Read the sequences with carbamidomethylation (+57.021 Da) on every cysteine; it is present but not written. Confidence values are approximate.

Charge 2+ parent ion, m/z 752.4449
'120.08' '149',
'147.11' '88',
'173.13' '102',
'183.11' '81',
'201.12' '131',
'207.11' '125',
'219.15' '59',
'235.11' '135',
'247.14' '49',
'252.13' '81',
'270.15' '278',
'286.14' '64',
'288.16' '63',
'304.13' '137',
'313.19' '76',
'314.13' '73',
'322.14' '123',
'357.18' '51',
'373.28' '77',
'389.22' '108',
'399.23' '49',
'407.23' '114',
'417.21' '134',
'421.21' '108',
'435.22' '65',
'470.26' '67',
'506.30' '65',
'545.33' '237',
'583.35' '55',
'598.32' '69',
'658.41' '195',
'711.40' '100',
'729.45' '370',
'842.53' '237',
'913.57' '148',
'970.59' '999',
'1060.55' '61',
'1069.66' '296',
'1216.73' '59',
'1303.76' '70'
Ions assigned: 120.08: immonium F; 147.11: y1; 173.13: a2; 183.11: b2-H2O; 201.12: b2; 207.11: SF-CO internal; 219.15: FV-CO internal; 235.11: SF internal; 247.14: FV internal; 270.15: b3-H2O; 286.14: IGD internal; 288.16: b3; 304.13: SSF-H2O internal; 313.19: GAIA internal; 322.14: SSF internal; 357.18: AIGD internal; 373.28: y3; 399.23: IGDL internal; 407.23: a4; 417.21: b4-H2O; 421.21: SSFV internal; 435.22: b4; 545.33: y5; 658.41: y6; 729.45: y7; 842.53: y8; 913.57: y9; 970.59: y10; 1069.66: y11; 1216.73: y12; 1303.76: y13
Proposed sequence: LSSFVGAIAIGDLIK (almost certain)
Mods: none | Elemental formula: C70H118N16O20 | Theoretical neutral mass: 1502.8708 Da | Mass error: +2.9 ppm | Intensity explained: 88% | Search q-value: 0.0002 | Precursor neutral mass: 1502.875 Da

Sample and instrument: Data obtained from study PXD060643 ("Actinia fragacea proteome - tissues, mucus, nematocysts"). The specimen is from Actinia fragacea. Recorded for this sample: extract: SDT buffer protein extract, trypsin digest. enzyme=trypsin. Which instrument and fragmentation? Q Exactive HF and HCD.